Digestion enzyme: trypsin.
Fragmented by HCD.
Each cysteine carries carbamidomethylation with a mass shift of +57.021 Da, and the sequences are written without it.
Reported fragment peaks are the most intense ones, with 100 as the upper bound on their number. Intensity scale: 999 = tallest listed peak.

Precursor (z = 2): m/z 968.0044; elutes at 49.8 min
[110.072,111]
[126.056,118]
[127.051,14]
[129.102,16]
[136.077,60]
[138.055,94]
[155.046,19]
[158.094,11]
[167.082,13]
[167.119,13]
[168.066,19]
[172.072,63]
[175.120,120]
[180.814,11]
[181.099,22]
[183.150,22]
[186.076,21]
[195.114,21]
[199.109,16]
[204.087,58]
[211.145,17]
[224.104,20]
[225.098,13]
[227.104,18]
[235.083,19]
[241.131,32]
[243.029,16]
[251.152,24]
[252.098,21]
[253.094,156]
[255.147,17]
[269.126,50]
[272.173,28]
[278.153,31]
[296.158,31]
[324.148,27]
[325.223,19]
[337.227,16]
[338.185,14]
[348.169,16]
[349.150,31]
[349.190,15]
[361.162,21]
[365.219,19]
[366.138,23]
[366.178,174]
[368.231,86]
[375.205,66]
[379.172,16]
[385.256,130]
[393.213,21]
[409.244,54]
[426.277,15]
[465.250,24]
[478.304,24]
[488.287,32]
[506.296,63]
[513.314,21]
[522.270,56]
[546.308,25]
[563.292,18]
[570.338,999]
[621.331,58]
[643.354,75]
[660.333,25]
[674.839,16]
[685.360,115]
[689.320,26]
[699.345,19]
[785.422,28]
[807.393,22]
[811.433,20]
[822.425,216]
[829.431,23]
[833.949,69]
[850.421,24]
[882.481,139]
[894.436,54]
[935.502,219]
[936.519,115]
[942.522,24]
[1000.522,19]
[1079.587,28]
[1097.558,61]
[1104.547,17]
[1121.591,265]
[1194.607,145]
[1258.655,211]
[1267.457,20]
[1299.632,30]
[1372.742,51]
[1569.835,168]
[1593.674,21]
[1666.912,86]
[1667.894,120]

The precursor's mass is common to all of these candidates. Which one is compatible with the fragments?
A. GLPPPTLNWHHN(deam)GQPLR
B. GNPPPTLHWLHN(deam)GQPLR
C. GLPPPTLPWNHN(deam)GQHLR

Best fit: B
b and y ions matched in the spectrum: 7 for A, 16 for B and 2 for C.

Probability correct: 0.99
Annotated peaks: 110.072 (immonium H), 155.046 (b2-NH3), 158.094 (y1-NH3), 167.119 (internal PP-CO), 172.072 (b2), 175.120 (y1), 181.099 (internal PT-H2O), 183.150 (internal PL-CO), 195.114 (internal PP), 199.109 (internal PT), 211.145 (internal PL), 225.098 (internal HN(deam)-CO), 241.131 (a3), 251.152 (internal LH), 252.098 (b3-NH3), 253.094 (internal HN(deam)), 269.126 (b3), 324.148 (internal HW), 338.185 (a4), 348.169 (b4-H2O), 349.150 (b4-NH3), 366.178 (b4), 368.231 (y3-NH3), 385.256 (y3), 393.213 (internal PPPT), 409.244 (internal PPTL), 506.296 (internal PPPTL), 513.314 (y4), 546.308 (internal PPTLH), 570.338 (y5), 643.354 (internal PPPTLH), 660.333 (b7-NH3), 685.360 (y6), 785.422 (y13^2), 822.425 (y7), 833.949 (y14^2), 882.481 (y15^2), 935.502 (y8), 1121.591 (y9), 1258.655 (y10), 1569.835 (y13)